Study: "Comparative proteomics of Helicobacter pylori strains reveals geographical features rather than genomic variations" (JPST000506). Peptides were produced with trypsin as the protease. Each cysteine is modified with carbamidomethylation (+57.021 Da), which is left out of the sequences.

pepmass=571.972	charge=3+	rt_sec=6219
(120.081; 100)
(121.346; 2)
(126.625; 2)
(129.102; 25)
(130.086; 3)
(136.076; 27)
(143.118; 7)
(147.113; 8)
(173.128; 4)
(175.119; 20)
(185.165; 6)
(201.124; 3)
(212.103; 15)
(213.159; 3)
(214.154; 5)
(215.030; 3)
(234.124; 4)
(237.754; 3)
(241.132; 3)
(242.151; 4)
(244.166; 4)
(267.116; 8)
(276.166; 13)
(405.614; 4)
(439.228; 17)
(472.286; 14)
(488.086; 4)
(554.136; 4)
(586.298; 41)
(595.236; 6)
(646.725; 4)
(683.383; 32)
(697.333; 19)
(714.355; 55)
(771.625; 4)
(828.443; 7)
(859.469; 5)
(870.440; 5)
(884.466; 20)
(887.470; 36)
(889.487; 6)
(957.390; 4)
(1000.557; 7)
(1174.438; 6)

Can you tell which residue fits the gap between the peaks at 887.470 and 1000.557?
Gap 113.087: leucine or isoleucine (L/I), residue mass 113.084.

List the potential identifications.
{"TRLTPNFGIQFYTR": "99%"}

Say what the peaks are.
120.081 = imm. F | 136.076 = imm. Y | 175.119 = y1 | 212.103 = int PN | 214.154 = int IQ-28 | 241.132 = b2-17 | 242.151 = int IQ | 276.166 = y2 | 439.228 = y3 | 472.286 = b4 | 586.298 = y4 | 683.383 = b6 | 697.333 = y5-17 | 714.355 = y5 | 870.440 = b8-17 | 884.466 = y7 | 887.470 = b8 | 1000.557 = b9